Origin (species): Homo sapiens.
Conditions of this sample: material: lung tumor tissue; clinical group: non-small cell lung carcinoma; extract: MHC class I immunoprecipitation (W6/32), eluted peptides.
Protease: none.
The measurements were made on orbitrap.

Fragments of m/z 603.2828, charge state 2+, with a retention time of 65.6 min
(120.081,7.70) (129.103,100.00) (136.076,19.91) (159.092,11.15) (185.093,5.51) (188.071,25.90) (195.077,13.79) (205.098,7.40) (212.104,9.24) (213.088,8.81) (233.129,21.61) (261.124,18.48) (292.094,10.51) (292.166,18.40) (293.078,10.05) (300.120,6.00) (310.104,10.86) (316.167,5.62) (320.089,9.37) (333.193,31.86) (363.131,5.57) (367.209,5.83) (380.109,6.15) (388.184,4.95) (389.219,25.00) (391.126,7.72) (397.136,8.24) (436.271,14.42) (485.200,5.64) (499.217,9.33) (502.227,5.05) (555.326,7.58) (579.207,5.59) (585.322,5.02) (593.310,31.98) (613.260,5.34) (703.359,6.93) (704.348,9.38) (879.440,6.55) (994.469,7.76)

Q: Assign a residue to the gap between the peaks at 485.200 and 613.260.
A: Observed difference: 128.060. Matching residue: glutamine (Q). Residue mass: 128.059.

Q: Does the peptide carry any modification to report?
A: No reportable modification.

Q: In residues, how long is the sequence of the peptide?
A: It contains 10 residues.

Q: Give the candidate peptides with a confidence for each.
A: NPDSAQPYKW - firm

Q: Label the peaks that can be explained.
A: 136.08 [immonium Y], 159.09 [immonium W], 195.08 [b2-NH3], 205.10 [y1], 212.10 [b2], 300.12 [internal PDS], 310.10 [b3-NH3], 316.17 [y2-NH3], 333.19 [y2], 389.22 [internal PYK], 397.14 [b4-NH3], 485.20 [b5], 499.22 [internal PDSAQ], 593.31 [y4], 613.26 [b6], 704.35 [y5-NH3], 879.44 [y7], 994.47 [y8]

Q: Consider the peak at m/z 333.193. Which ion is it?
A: You are looking at y2 at m/z 333.193, which corresponds to the last 2 residues (KW), charge 1+.

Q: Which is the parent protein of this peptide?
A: Putative protein FAM10A5 (ST13P5, Q8NFI4), residues 178 to 187; it is shared, with other genes numbering 1.

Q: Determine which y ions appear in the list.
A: y1, y2, y4, y7 and y8.

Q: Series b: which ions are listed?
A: b2, b5 and b6.